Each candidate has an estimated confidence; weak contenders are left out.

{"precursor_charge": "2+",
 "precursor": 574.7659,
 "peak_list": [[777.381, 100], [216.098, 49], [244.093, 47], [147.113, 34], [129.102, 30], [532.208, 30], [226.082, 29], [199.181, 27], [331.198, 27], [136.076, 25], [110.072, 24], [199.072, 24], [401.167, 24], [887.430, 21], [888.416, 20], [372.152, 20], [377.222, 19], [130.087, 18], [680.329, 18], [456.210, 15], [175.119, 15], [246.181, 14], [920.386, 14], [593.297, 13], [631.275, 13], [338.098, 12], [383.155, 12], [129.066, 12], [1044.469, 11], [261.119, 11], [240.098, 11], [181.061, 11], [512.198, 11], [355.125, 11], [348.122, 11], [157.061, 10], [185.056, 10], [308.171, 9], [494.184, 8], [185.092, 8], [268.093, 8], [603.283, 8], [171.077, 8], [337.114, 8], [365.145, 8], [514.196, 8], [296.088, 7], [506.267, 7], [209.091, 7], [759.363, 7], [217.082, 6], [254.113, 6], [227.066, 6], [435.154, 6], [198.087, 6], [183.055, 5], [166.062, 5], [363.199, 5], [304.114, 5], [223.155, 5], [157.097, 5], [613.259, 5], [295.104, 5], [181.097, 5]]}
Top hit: NEQPSSEMVK
Estimated confidence: 99%
PTMs: none
Precursor error: -0.6 ppm
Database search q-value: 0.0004
Observed mass: 1147.517 Da
Order not fixed by the main ion series: N1-E2
Peak assignments:
* 777.381 = y7
* 216.098 = a2
* 244.093 = b2
* 147.113 = y1
* 129.102 = y1-18
* 532.208 = internal-PSSEM
* 226.082 = b2-18
* 199.072 = internal-SE-18
* 401.167 = internal-PSSE
* 887.430 = y8-18
* 888.416 = y8-17
* 372.152 = b3
* 377.222 = y3
* 130.087 = y1-17
* 680.329 = y6
* 246.181 = y2
* 593.297 = y5
* 631.275 = internal-PSSEMV
* 355.125 = b3-17
* 348.122 = internal-SEM
* 185.092 = internal-PS
* 506.267 = y4
* 217.082 = internal-SE
* 227.066 = b2-17
* 435.154 = internal-SSEM
* 304.114 = internal-SSE
* 157.097 = internal-PS-28

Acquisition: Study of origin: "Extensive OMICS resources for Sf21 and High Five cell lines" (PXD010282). Species listed for the study: Spodoptera frugiperda and Trichoplusia ni. The sample: strain: Sf21; material: cells; extract: tryptic peptides, high pH reversed-phase prefractionated; method: MaxQuant Andromeda peak list, HCD FTMS. The proteins were cleaved with trypsin. Where isotope peaks gave a fragment's charge, it was converted to its singly charged m/z.